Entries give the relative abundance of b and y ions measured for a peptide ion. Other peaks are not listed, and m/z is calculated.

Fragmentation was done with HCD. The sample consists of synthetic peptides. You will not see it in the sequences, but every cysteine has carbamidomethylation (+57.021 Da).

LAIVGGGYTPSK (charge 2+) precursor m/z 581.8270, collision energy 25
<pre>
1049.563 ... 4 (y11)
978.525 ... 13 (y10)
865.441 ... 54 (y9)
832.456 ... 2 (b9)
766.373 ... 100 (y8)
709.352 ... 19 (y7)
652.330 ... 4 (y6)
595.309 ... 2 (y5)
525.285 ... 1 (y11++)
489.766 ... 17 (y10++)
454.302 ... 4 (b5)
433.224 ... 5 (y9++)
432.245 ... 4 (y4)
397.281 ... 15 (b4)
331.198 ... 19 (y3)
298.213 ... 63 (b3)
185.128 ... 39 (b2)
</pre>

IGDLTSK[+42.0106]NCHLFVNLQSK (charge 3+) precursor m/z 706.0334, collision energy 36
<pre>
1085.610 ... 8 (y9)
1002.004 ... 7 (y17++)
948.551 ... 18 (y8)
915.980 ... 6 (y15++)
859.438 ... 26 (y14++)
835.467 ... 35 (y7)
808.914 ... 19 (y13++)
765.398 ... 6 (y12++)
688.399 ... 27 (y6)
589.330 ... 34 (y5)
475.287 ... 16 (y4)
399.224 ... 4 (b4)
362.203 ... 17 (y3)
286.140 ... 100 (b3)
234.145 ... 56 (y2)
171.113 ... 32 (b2)
147.113 ... 37 (y1)
</pre>

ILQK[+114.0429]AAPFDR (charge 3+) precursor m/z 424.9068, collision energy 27
<pre>
918.479 ... 2 (y7)
739.446 ... 4 (b6)
676.341 ... 11 (y6)
668.409 ... 4 (b5)
605.304 ... 17 (y5)
597.372 ... 3 (b4)
580.315 ... 6 (y9++)
534.267 ... 100 (y4)
459.743 ... 3 (y7++)
437.214 ... 17 (y3)
355.234 ... 3 (b3)
334.708 ... 2 (b5++)
303.156 ... 2 (y5++)
290.146 ... 3 (y2)
267.637 ... 28 (y4++)
227.175 ... 19 (b2)
175.119 ... 10 (y1)
</pre>

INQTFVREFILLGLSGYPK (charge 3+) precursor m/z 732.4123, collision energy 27
<pre>
1361.758 ... 11 (b11)
1248.674 ... 25 (b10)
1135.589 ... 22 (b9)
1060.640 ... 6 (y10)
1041.573 ... 25 (y18++)
988.521 ... 5 (b8)
984.551 ... 62 (y17++)
947.556 ... 35 (y9)
920.522 ... 34 (y16++)
869.998 ... 10 (y15++)
834.472 ... 46 (y8)
796.464 ... 7 (y14++)
766.435 ... 5 (b13++)
721.388 ... 100 (y7)
681.382 ... 15 (b11++)
664.366 ... 12 (y6)
624.840 ... 34 (b10++)
568.298 ... 34 (b9++)
551.282 ... 16 (y5)
494.764 ... 6 (b8++)
464.250 ... 7 (y4)
417.740 ... 5 (y8++)
356.193 ... 7 (b3)
244.166 ... 31 (y2)
228.134 ... 14 (b2)
147.113 ... 4 (y1)
</pre>

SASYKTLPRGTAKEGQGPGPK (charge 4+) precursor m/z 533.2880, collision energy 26
<pre>
658.025 ... 100 (y19+++)
629.662 ... 20 (b19+++)
629.015 ... 40 (y18+++)
574.660 ... 40 (y17+++)
531.962 ... 20 (y16+++)
159.076 ... 20 (b2)
</pre>

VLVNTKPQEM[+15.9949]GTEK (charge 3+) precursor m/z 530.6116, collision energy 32
<pre>
1164.557 ... 2 (y10)
1063.509 ... 8 (y9)
935.414 ... 100 (y8)
838.361 ... 3 (y7)
745.880 ... 18 (y13++)
710.303 ... 2 (y6)
689.338 ... 70 (y12++)
657.840 ... 15 (b12++)
639.803 ... 53 (y11++)
582.782 ... 12 (y10++)
581.260 ... 6 (y5)
532.258 ... 16 (y9++)
468.211 ... 14 (y8++)
434.225 ... 2 (y4)
312.228 ... 3 (b3)
276.155 ... 5 (y2)
213.160 ... 65 (b2)
147.113 ... 15 (y1)
</pre>

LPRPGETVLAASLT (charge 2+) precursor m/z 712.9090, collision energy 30
<pre>
1305.753 ... 2 (b13)
1192.668 ... 54 (b12)
1105.636 ... 48 (b11)
1034.599 ... 41 (b10)
963.562 ... 53 (b9)
850.478 ... 66 (b8)
751.410 ... 11 (b7)
653.380 ... 5 (b13++)
650.362 ... 8 (b6)
596.838 ... 34 (b12++)
575.340 ... 2 (y6)
553.322 ... 42 (b11++)
517.803 ... 100 (b10++)
482.285 ... 90 (b9++)
462.256 ... 4 (y5)
425.743 ... 54 (b8++)
391.219 ... 4 (y4)
376.208 ... 4 (b7++)
367.245 ... 13 (b3)
320.182 ... 5 (y3)
233.150 ... 36 (y2)
211.144 ... 2 (b2)
120.066 ... 12 (y1)
</pre>

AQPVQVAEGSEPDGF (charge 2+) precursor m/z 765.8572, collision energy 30
<pre>
1007.432 ... 2 (y10)
967.484 ... 2 (b10)
908.363 ... 8 (y9)
880.452 ... 3 (b9)
837.326 ... 4 (y8)
823.431 ... 6 (b8)
708.284 ... 4 (y7)
694.388 ... 6 (b7)
623.351 ... 15 (b6)
564.230 ... 4 (y5)
524.283 ... 7 (b5)
435.187 ... 100 (y4)
396.224 ... 5 (b4)
338.135 ... 5 (y3)
297.156 ... 4 (b3)
223.108 ... 9 (y2)
200.103 ... 12 (b2)
166.086 ... 14 (y1)
</pre>

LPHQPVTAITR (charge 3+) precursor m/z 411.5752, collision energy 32
<pre>
885.515 ... 6 (y8)
757.457 ... 17 (y7)
672.383 ... 3 (b6)
660.404 ... 3 (y6)
573.314 ... 7 (b5)
561.336 ... 100 (y5)
511.791 ... 1 (y9++)
476.262 ... 33 (b4)
460.288 ... 40 (y4)
443.261 ... 1 (y8++)
389.251 ... 32 (y3)
387.219 ... 2 (b7++)
348.203 ... 7 (b3)
287.161 ... 5 (b5++)
281.171 ... 1 (y5++)
276.167 ... 19 (y2)
238.634 ... 9 (b4++)
211.144 ... 2 (b2)
195.129 ... 1 (y3++)
175.119 ... 21 (y1)
</pre>

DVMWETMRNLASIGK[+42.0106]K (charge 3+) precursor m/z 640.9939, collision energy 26
<pre>
1163.497 ... 5 (b9)
903.474 ... 2 (y15++)
853.939 ... 100 (y14++)
788.419 ... 84 (y13++)
695.380 ... 56 (y12++)
645.393 ... 15 (y6)
638.794 ... 2 (b10++)
630.858 ... 23 (y11++)
582.252 ... 2 (b9++)
580.334 ... 2 (y10++)
574.356 ... 16 (y5)
532.222 ... 2 (b4)
525.231 ... 2 (b8++)
514.814 ... 3 (y9++)
487.324 ... 2 (y4)
374.240 ... 10 (y3)
346.143 ... 8 (b3)
317.218 ... 3 (y2)
215.103 ... 28 (b2)
147.113 ... 5 (y1)
</pre>

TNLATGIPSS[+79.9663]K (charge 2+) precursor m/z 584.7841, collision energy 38
<pre>
840.386 ... 2 (y8)
769.349 ... 3 (y7)
671.372 ... 15 (b7)
558.288 ... 2 (b6)
498.196 ... 6 (y4)
400.219 ... 100 (b4)
329.182 ... 13 (b3)
216.098 ... 68 (b2)
147.113 ... 12 (y1)
</pre>

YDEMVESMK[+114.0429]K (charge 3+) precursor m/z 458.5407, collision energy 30
<pre>
966.475 ... 8 (y7)
835.434 ... 22 (y6)
736.366 ... 58 (y5)
638.249 ... 8 (b5)
607.323 ... 80 (y4)
539.181 ... 35 (b4)
520.291 ... 22 (y3)
408.140 ... 100 (b3)
389.251 ... 42 (y2)
304.165 ... 4 (y4++)
279.098 ... 53 (b2)
147.113 ... 15 (y1)
</pre>

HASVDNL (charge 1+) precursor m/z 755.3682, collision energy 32
<pre>
624.274 ... 15 (b6)
510.231 ... 29 (b5)
395.204 ... 17 (b4)
361.172 ... 6 (y3)
296.135 ... 30 (b3)
209.103 ... 100 (b2)
</pre>

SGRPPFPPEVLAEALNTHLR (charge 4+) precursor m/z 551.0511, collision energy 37
<pre>
1365.749 ... 2 (y12)
1236.706 ... 7 (y11)
1137.637 ... 17 (y10)
1064.552 ... 3 (b10)
1024.553 ... 34 (y9)
965.484 ... 10 (b9)
953.516 ... 20 (y8)
824.474 ... 28 (y7)
781.422 ... 3 (b15++)
780.431 ... 11 (y14++)
753.437 ... 18 (y6)
739.389 ... 2 (b7)
731.904 ... 7 (y13++)
642.336 ... 100 (b6)
640.353 ... 41 (y5)
618.857 ... 2 (y11++)
569.322 ... 4 (y10++)
532.780 ... 3 (b10++)
526.310 ... 13 (y4)
520.623 ... 6 (y14+++)
512.780 ... 9 (y9++)
495.267 ... 3 (b5)
488.272 ... 2 (y13+++)
483.246 ... 4 (b9++)
477.262 ... 3 (y8++)
425.262 ... 12 (y3)
418.724 ... 4 (b8++)
412.741 ... 5 (y7++)
398.215 ... 9 (b4)
377.222 ... 5 (y6++)
370.198 ... 16 (b7++)
321.672 ... 7 (b6++)
320.680 ... 3 (y5++)
301.162 ... 26 (b3)
288.203 ... 8 (y2)
263.658 ... 2 (y4++)
248.137 ... 9 (b5++)
213.135 ... 2 (y3++)
199.611 ... 2 (b4++)
175.119 ... 11 (y1)
</pre>